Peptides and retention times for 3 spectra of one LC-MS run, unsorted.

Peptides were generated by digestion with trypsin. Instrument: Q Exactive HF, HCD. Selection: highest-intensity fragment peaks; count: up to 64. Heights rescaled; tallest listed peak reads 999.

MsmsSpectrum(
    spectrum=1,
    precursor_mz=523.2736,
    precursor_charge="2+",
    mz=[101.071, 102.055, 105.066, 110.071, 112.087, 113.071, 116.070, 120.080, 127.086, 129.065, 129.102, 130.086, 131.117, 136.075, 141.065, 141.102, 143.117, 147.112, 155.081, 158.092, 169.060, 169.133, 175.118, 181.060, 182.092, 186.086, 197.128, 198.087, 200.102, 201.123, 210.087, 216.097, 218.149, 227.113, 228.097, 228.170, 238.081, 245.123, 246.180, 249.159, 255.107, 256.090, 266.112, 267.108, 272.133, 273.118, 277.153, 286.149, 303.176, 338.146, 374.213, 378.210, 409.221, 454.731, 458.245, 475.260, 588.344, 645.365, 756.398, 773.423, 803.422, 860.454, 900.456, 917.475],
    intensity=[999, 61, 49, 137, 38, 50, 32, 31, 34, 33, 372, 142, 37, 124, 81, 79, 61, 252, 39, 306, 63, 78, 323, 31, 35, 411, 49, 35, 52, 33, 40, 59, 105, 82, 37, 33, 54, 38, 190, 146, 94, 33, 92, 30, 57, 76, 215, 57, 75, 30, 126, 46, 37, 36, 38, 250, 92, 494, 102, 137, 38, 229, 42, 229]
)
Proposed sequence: [Carbamidomethyl]-AGSQGLTAQR 85% / another sequence or form 15%
Identified fragments: y1 at 175.118, y2 at 303.176, y3 at 374.213, y4 at 475.260, y5 at 588.344, y6 at 645.365, y7 at 773.423, y8 at 860.454, y9 at 917.475, b1 at 129.065, b2 at 186.086, b3 at 273.118, y2-NH3 at 286.149, y7-NH3 at 756.398, y7-H2O^2 at 378.210, y9-NH3 at 900.456, b3-H2O at 255.107, a1 at 101.071, a2 at 158.092, a3 at 245.123, SQ-H2O internal at 198.087, AQ internal at 200.102, SQ internal at 216.097, imm. R-NH3 at 112.087
RT: 8.6 min

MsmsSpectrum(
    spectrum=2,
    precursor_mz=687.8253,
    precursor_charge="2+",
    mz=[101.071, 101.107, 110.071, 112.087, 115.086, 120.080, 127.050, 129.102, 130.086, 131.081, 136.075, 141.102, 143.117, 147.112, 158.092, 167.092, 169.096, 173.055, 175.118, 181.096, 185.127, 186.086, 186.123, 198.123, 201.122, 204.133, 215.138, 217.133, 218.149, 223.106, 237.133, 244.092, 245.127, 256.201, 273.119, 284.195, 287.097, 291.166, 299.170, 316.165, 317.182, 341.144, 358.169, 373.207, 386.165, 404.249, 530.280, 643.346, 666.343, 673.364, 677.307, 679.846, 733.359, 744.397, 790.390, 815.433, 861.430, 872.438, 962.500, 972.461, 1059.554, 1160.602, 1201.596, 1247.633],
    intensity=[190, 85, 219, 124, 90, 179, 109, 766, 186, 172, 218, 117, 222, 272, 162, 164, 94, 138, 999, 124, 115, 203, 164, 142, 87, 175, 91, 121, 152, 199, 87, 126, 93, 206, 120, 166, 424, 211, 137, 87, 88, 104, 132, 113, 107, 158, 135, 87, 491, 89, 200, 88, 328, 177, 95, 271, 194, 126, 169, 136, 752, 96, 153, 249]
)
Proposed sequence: N[Deamidated]GNVQAITQDDAK 98%
Identified fragments: y1 at 147.112, y2 at 218.149, y6 at 677.307, y7 at 790.390, y8 at 861.430, b2 at 173.055, b3 at 287.097, b4 at 386.165, y1-H2O at 129.102, y1-NH3 at 130.086, y2-NH3 at 201.122, y9-NH3 at 972.461, a4 at 358.169, imm. Q at 101.071, imm. K at 101.107
RT: 13.0 min

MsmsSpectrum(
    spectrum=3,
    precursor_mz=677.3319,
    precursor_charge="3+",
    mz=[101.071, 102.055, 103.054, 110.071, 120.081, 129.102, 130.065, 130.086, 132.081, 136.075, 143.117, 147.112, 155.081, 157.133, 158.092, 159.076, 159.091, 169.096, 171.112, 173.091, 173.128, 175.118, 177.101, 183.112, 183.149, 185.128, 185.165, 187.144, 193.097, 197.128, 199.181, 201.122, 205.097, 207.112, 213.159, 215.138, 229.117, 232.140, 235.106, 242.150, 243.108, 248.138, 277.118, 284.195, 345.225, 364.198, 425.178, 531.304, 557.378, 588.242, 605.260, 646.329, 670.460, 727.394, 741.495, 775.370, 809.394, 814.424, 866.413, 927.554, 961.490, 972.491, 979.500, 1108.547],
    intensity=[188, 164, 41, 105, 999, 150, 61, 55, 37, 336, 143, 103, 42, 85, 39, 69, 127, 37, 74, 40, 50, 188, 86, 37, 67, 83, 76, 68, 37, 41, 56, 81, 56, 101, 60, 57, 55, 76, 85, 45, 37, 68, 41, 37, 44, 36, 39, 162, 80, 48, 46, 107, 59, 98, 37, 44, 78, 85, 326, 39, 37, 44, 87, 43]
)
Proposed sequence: QANQYLGFELGYDWLGR 99%
Identified fragments: y1 at 175.118, y2 at 232.140, y3 at 345.225, y4 at 531.304, y5 at 646.329, y6 at 809.394, y7 at 866.413, y8 at 979.500, y9 at 1108.547, b5 at 605.260, b7 at 775.370, y1-NH3 at 158.092, y8-H2O at 961.490, b4-NH3 at 425.178, b5-NH3 at 588.242, a1 at 101.071, LG-CO internal at 143.117, LG internal at 171.112, GF-CO internal at 177.101, GF internal at 205.097, NQ internal at 243.108, FE internal at 277.118, imm. E at 102.055, imm. F at 120.081, imm. Y at 136.075, imm. W at 159.091
RT: 26.3 min